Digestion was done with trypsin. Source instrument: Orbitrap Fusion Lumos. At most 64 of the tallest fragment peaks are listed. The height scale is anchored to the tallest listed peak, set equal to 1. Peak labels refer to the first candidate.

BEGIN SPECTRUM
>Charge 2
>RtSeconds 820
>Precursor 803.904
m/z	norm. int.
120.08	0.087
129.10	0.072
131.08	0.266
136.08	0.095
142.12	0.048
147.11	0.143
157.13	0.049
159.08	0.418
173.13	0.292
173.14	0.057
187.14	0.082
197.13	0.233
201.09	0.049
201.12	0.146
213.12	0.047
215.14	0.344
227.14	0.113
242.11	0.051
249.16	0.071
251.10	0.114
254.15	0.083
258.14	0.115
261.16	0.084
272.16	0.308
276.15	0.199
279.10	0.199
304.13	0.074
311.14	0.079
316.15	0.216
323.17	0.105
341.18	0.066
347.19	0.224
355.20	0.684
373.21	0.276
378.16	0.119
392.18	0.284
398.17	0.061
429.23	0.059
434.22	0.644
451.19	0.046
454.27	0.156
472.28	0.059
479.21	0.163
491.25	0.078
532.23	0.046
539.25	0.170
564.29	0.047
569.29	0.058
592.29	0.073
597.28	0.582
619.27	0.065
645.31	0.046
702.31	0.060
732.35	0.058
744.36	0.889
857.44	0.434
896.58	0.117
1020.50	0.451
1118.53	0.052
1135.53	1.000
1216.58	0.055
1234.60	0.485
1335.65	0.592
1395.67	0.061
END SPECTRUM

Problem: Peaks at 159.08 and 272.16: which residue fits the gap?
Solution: The step is 113.08; leucine or isoleucine (L/I) has residue mass 113.08 and matches it.

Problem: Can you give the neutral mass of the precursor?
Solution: Evaluating 2 × (m/z − 1.00728) gives 1605.793 Da.

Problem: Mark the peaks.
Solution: y1 +K (147.11), y2 +E (276.15), y3 +A (347.19), y4 +S (434.22), y5 +Y (597.28), y6 +F (744.36), y7 +I (857.44), y8 +Y (1020.50), y9 +D (1135.53), y10 +V (1234.60), y11 +T (1335.65), b2 +SA (159.08), b3 +I (272.16), b4 +T (373.21), b5 +V (472.28), y1-18 (129.10), y2-18 (258.14), y10-18 (1216.58), b3-18 (254.15), b4-18 (355.20), b5-18 (454.27), b6-18 (569.29), a2 (131.08), int TV-28 (173.13), int IT-28 (187.14), int IT-18 (197.13), int AE (201.09), int TV (201.12), int IT (215.14), int YS (251.10), int IF (261.16), int DY (279.10), int FY (311.14), int TVD (316.15), int VDY (378.16), int DYI (392.18), int FYS (398.17), int ITVD (429.23), int TVDY (479.21), int VDYI (491.25), int DYIF (539.25), imm F (120.08), imm Y (136.08)

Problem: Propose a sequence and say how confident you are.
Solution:
1. SAITVDYIFYSAEK, 99%